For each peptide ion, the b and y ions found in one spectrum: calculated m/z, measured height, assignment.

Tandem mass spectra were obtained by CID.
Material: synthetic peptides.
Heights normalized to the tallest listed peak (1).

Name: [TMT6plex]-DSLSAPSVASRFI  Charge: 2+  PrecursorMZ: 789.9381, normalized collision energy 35
279.1703/0.04 [y2]
345.1971/0.36 [b1]
432.2292/0.26 [b2]
435.2714/0.06 [y3]
517.7851/0.17 [y10(2+)]
522.3035/0.09 [y4]
545.3132/0.26 [b3]
593.3406/0.13 [y5]
632.3453/0.53 [b4]
650.8566/0.89 [b11(2+)]
692.4090/0.06 [y6]
703.3824/0.79 [b5]
724.3907/0.36 [b12(2+)]
779.4410/0.02 [y7]
876.4938/1.00 [y8]
887.4672/0.15 [b7]
947.5309/0.34 [y9]
986.5356/0.23 [b8]
1034.5629/0.64 [y10]
1057.5728/0.21 [b9]
1144.6047/0.06 [b10]
1147.6470/0.23 [y11]
1234.6790/0.60 [y12]

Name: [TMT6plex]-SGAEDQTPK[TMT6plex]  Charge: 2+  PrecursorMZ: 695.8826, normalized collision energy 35
317.2022/0.05 [b1]
374.2237/0.05 [b2]
376.2757/0.12 [y1]
445.2608/0.05 [b3]
473.3285/0.80 [y2]
574.3762/0.31 [y3]
689.3303/1.00 [b5]
702.4348/0.16 [y4]
817.4617/0.32 [y5]
918.4366/0.41 [b7]
946.5043/0.07 [y6]
1015.4894/0.02 [b8]
1017.5414/0.03 [y7]
1074.5629/0.08 [y8]

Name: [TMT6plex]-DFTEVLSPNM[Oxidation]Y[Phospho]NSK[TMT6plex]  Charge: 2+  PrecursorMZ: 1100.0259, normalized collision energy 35
345.1971/0.11 [b1]
376.2757/0.14 [y1]
463.3078/0.08 [y2]
492.2656/0.05 [b2]
577.3507/0.04 [y3]
589.7593/0.01 [y7(2+)]
593.3132/0.09 [b3]
722.3558/0.41 [b4]
739.3516/0.01 [y10(2+)]
803.8729/0.07 [y11(2+)]
820.3804/0.13 [y4]
821.4243/0.55 [b5]
854.3967/0.01 [y12(2+)]
927.9310/0.04 [y13(2+)]
934.5083/1.00 [b6]
967.4158/0.09 [y5]
1021.5403/0.88 [b7]
1081.4586/0.23 [y6]
1118.5931/0.04 [b8]
1178.5115/0.55 [y7]
1232.6360/0.03 [b9]
1265.5435/0.47 [y8]
1378.6276/0.24 [y9]
1379.6714/0.23 [b10]
1477.6959/0.10 [y10]
1606.7385/0.02 [y11]
1622.7010/0.01 [b11]
1707.7863/0.03 [y12]
1736.7440/0.02 [b12]
1823.7760/0.02 [b13]
1854.8546/0.06 [y13]

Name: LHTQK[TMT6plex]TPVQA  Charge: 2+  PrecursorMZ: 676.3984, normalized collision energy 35
218.1135/0.02 [y2]
251.1503/0.18 [b2]
317.1819/0.01 [y3]
352.1979/0.04 [b3]
414.2347/0.21 [y4]
419.2608/0.02 [b5(2+)]
469.7847/0.06 [b6(2+)]
480.2565/0.04 [b4]
500.8031/0.03 [y7(2+)]
515.2824/0.18 [y5]
518.3110/0.03 [b7(2+)]
551.3269/0.14 [y8(2+)]
567.8453/0.56 [b8(2+)]
619.8564/0.26 [y9(2+)]
631.8746/1.00 [b9(2+)]
837.5144/0.13 [b5]
872.5403/0.09 [y6]
938.5621/0.30 [b6]
1000.5989/0.14 [y7]
1035.6149/0.01 [b7]
1101.6465/0.22 [y8]
1134.6832/0.06 [b8]
1238.7054/0.03 [y9]

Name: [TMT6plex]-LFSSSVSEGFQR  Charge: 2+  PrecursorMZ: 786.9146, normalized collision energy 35
303.1775/0.03 [y2]
343.2543/0.54 [b1]
450.2459/0.02 [y3]
455.2249/0.02 [y8(2+)]
490.3227/0.46 [b2]
507.2674/1.00 [y4]
577.3547/0.21 [b3]
615.7911/0.05 [y11(2+)]
636.3100/0.12 [y5]
664.3867/0.19 [b4]
723.3420/0.31 [y6]
751.4188/0.27 [b5]
822.4105/0.16 [y7]
850.4872/0.33 [b6]
909.4424/0.21 [y8]
937.5192/0.24 [b7]
996.4745/0.28 [y9]
1066.5618/0.66 [b8]
1083.5065/0.58 [y10]
1123.5833/0.20 [b9]
1230.5750/0.93 [y11]
1270.6517/0.18 [b10]
1398.7102/0.20 [b11]